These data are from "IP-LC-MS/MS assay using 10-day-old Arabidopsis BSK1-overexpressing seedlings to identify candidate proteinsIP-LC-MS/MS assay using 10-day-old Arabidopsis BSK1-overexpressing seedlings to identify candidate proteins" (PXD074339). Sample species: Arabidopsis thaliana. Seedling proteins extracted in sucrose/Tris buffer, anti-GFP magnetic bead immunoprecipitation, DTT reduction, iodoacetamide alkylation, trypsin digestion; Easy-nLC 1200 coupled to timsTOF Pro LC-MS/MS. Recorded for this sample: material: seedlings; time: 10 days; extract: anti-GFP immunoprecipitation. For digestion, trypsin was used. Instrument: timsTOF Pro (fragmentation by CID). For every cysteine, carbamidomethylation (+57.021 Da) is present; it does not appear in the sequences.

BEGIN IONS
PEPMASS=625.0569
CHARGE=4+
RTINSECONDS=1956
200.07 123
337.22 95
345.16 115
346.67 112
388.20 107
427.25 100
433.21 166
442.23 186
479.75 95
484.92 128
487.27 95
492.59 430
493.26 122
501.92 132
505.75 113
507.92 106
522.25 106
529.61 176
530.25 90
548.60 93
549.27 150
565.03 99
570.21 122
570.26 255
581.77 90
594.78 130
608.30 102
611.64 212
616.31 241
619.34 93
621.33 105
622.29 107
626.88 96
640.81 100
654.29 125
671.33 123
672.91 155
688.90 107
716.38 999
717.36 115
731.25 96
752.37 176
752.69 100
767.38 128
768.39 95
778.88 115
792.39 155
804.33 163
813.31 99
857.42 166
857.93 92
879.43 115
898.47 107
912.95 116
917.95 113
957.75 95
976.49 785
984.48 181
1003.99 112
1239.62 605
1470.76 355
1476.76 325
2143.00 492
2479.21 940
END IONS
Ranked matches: {"QLLHYEEDKIDHPSGSVCLEK": "very likely, 90%"}
Chemical formula: C108H169N29O37S; Precursor error: +1.2 ppm; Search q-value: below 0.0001; Precursor neutral mass: 2496.198 Da; Residues the ladder does not order: Q1-L2, H4-E6, E7-K9, I10-H12, G15-V17, C18-K21
Fragment matches: {"b(3)-H2O": 337.22, "y(9)-H2O++": 479.75, "b(12)+++": 507.92, "y(4)": 549.27, "y(12)++": 671.33, "y(6)-H2O": 717.36, "b(12)-H2O++": 752.37, "y(19)+++": 752.69, "b(6)-NH3": 767.38, "y(7)": 792.39, "y(15)++": 857.42, "y(8)": 879.43, "y(16)-H2O++": 912.95, "y(9)": 976.49, "y(18)": 2143.00}